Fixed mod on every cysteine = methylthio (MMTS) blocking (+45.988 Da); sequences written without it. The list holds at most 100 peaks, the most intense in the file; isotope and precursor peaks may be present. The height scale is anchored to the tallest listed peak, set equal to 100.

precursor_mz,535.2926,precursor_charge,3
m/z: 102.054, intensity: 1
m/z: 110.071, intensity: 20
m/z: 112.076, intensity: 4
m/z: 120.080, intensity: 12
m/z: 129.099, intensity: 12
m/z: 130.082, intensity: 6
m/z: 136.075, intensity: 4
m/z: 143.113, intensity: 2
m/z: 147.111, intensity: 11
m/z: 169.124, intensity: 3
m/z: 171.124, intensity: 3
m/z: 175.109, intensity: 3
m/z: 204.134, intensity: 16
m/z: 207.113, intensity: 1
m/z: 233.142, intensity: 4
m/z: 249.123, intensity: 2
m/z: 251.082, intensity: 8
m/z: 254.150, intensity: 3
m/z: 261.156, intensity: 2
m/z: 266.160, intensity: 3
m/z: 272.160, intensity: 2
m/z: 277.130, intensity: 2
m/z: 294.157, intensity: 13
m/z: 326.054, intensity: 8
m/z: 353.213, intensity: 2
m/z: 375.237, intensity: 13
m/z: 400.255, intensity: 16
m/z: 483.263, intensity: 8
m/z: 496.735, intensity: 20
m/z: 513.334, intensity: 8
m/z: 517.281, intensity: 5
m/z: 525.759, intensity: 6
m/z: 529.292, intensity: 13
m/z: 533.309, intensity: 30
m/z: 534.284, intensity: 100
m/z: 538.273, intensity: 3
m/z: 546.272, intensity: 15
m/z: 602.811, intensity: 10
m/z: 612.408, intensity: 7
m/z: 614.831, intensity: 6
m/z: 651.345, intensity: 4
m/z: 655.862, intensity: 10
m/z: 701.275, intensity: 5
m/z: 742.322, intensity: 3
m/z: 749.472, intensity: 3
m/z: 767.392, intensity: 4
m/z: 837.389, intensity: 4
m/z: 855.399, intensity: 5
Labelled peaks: E immonium = 102.054, H immonium = 110.071, y1 = 147.111, y2 = 204.134, internal PVG = 254.150, a2 = 266.160, b2-NH3 = 277.130, b2 = 294.157, y7^2 = 375.237, y4 = 400.255, y13^3 = 483.263, b8^2 = 496.735, y5 = 513.334, p-H2O^3 = 529.292, b9^2 = 546.272, b10^2 = 602.811, y6 = 612.408, b11^2 = 651.345, y12^2 = 655.862, b6 = 742.322, y7 = 749.472, b7-H2O = 837.389, b7 = 855.399
Top candidate: K[Formyl]HTMESLHVIPVGK
Probability: 85%
Other possibilities: something else, 15%
PTMs: formylation on K1
Formula: C71H118N20O20S
Theoretical neutral mass: 1602.8552 Da
Error: +0.5 ppm
Bond coverage: 10 of 13
Observed mass: 1602.856 Da
Residues whose order the peaks leave open: T3-S6

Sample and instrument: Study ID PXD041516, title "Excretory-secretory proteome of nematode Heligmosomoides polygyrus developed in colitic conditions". Sampled organism(s): Heligmosomoides polygyrus bakeri. Proteins were cut into peptides with trypsin. For these measurements the instrument was LTQ Orbitrap Elite.